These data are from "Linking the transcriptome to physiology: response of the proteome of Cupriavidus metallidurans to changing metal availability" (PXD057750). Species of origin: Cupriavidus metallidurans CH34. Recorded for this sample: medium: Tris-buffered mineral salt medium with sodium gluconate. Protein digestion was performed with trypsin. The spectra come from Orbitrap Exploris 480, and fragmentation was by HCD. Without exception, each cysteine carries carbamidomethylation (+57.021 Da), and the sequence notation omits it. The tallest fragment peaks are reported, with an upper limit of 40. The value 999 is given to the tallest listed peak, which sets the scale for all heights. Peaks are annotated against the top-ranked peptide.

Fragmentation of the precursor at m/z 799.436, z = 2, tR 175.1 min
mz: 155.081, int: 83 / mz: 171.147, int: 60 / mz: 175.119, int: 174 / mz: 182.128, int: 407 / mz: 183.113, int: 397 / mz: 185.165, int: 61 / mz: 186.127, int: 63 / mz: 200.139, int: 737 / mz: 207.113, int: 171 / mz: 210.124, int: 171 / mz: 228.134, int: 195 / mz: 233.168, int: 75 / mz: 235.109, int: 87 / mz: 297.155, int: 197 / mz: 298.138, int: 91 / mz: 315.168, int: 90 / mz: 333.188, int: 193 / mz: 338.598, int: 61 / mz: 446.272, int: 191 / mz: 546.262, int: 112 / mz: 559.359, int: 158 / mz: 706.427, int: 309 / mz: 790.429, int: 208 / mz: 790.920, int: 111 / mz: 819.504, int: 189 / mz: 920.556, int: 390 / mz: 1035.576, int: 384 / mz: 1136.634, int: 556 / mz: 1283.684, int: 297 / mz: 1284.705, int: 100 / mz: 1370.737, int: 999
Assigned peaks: y1 at 175.119, a2 at 200.139, internal SF-CO at 207.113, b2-H2O at 210.124, b2 at 228.134, internal SF at 235.109, b3-H2O at 297.155, b3-NH3 at 298.138, b3 at 315.168, y3 at 333.188, y4 at 446.272, b5-NH3 at 546.262, y5 at 559.359, y6 at 706.427, precursor-H2O²⁺ at 790.429, precursor-NH3²⁺ at 790.920, y7 at 819.504, y8 at 920.556, y9 at 1035.576, y10 at 1136.634, y11 at 1283.684, y12 at 1370.737
Peptide: QVSFTDTIFIIGTR (prob. 99%)
Molecular formula: C73H116N18O22
Intensity explained: 82%
Bonds covered: 11 of 13
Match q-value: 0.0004
Organism: Cupriavidus metallidurans
Order not shown by the fragments: Q1-V2, G12-T13